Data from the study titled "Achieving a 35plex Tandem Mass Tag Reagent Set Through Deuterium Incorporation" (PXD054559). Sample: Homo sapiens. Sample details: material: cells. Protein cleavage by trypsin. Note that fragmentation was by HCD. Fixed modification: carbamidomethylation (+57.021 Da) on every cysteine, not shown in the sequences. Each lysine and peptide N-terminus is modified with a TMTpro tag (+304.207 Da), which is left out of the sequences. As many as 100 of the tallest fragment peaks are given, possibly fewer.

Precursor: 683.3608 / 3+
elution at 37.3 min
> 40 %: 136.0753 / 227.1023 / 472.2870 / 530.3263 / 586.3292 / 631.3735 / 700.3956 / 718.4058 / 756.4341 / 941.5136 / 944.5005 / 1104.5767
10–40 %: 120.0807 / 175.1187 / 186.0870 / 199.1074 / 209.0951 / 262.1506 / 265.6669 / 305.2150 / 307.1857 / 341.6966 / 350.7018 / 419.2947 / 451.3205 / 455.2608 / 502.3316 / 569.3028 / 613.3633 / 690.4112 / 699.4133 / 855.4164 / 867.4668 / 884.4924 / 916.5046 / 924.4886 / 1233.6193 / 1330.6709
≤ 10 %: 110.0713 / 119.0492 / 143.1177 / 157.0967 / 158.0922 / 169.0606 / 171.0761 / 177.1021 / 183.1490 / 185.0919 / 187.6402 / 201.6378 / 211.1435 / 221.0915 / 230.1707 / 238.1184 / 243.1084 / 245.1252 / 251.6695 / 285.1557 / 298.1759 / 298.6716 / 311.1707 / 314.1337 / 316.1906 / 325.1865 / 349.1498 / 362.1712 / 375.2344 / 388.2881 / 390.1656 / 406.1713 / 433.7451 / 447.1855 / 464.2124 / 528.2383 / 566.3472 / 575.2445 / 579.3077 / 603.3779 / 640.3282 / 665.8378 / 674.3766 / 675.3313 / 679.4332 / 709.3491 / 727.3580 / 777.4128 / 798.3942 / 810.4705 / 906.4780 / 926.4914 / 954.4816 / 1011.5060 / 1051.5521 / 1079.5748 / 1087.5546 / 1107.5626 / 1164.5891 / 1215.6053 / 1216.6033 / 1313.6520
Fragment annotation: y1 175.1187, y2 262.1506, y3 375.2344, y4 472.2870, y5 586.3292, y6 699.4133, y7 756.4341, y8 884.4924, y9 941.5136, y10 1104.5767, y11 1233.6193, y12 1330.6709, y12^2 665.8378, y13^2 709.3491, b2 530.3263, b3 631.3735, b4 718.4058, b6 944.5005, b7 1107.5626, b8 1164.5891, y1-NH3 158.0922, y2-NH3 245.1252, y4-NH3 455.2608, y5-NH3 569.3028, y5-NH3^2 285.1557, y6-NH3^2 341.6966, y8-NH3 867.4668, y8-H2O^2 433.7451, y9-NH3 924.4886, y10-NH3 1087.5546, y11-H2O 1215.6053, y11-NH3 1216.6033, y12-NH3 1313.6520, b3-H2O 613.3633, b4-H2O 700.3956, b6-H2O 926.4914, a2 502.3316, a3 603.3779, a4 690.4112, a6 916.5046, internal-SP-CO 157.0967, internal-PI-CO 183.1490, internal-SP 185.0919, internal-GQ 186.0870, internal-PE-CO 199.1074, internal-PI 211.1435, internal-YG 221.0915, internal-PE 227.1023, internal-GQG 243.1084, internal-PIS 298.1759, internal-SPE 314.1337, internal-INP 325.1865, internal-YGQ 349.1498, internal-PEY 390.1656, internal-YGQG 406.1713, internal-PEYG 447.1855, internal-PEYGQ 575.2445, immonium Y 136.0753, cleaved tag 305.2150
First choice: PQTSPEYGQGINPISR - 0.99
Molecular formula: C83[13C]7H143N23[15N]2O29; Precursor mass error: -2.6 ppm; Explained intensity: 80%; Protein match: Double-stranded RNA-binding protein Staufen homolog 1 (STAU1, O95793); Position in protein: 275-290; Precursor neutral mass: 2047.061 Da; Stretches of unproven order: P1-Q2